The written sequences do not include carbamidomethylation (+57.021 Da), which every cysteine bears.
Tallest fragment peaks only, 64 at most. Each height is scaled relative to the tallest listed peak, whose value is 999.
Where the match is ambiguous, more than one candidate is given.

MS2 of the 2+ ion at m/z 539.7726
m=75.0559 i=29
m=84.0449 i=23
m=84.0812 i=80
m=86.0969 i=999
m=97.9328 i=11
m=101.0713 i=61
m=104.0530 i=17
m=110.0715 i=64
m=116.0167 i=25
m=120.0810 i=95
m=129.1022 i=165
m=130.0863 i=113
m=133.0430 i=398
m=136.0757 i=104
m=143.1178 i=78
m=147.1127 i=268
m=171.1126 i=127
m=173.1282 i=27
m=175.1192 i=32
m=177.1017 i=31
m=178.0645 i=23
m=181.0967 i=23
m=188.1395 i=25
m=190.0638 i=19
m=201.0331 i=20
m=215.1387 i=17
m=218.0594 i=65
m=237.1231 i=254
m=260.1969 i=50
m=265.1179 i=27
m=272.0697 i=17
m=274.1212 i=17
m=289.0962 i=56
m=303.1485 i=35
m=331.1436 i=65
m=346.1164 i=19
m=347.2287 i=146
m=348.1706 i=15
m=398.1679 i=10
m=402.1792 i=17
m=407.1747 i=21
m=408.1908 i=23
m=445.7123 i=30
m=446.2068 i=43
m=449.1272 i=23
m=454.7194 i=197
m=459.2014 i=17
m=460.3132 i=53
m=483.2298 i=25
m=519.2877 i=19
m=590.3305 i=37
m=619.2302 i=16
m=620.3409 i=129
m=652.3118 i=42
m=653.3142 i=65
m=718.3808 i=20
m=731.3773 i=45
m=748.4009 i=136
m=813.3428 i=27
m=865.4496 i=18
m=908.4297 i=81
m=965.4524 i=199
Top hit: LGCQCLSIK [confident]
Monoisotopic mass: 1077.5311 Da; Error: -0.4 ppm; Intensity explained: 77%; Backbone bonds with an ion: 8 of 8; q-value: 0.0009; Peptide ends: one end was not made by the enzyme
Peak assignments:
  84.04 Imm-Q-NH3
  84.08 Imm-K-NH3
  86.10 Imm-L/I
  101.07 Imm-Q
  129.10 y1-H2O
  130.09 y1-NH3
  133.04 Imm-C(cam)
  143.12 a2
  147.11 y1
  171.11 b2
  190.06 int(GC-CO)
  218.06 int(GC)
  260.20 y2
  274.12 int(CL)
  289.10 int(CQ)
  303.15 a3
  331.14 b3
  346.12 int(GCQ)
  347.23 y3
  402.18 int(QCL)
  445.71 y7-H2O 2+
  446.21 y7-NH3 2+
  449.13 int(CQC)
  454.72 y7 2+
  459.20 b4
  460.31 y4
  483.23 y8 2+
  619.23 b5
  620.34 y5
  731.38 y6-NH3
  748.40 y6
  908.43 y7
  965.45 y8

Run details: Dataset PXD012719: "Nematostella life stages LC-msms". Sample from Nematostella vectensis. The enzyme used for digestion was trypsin. Recorded with HCD fragmentation (instrument: Q Exactive).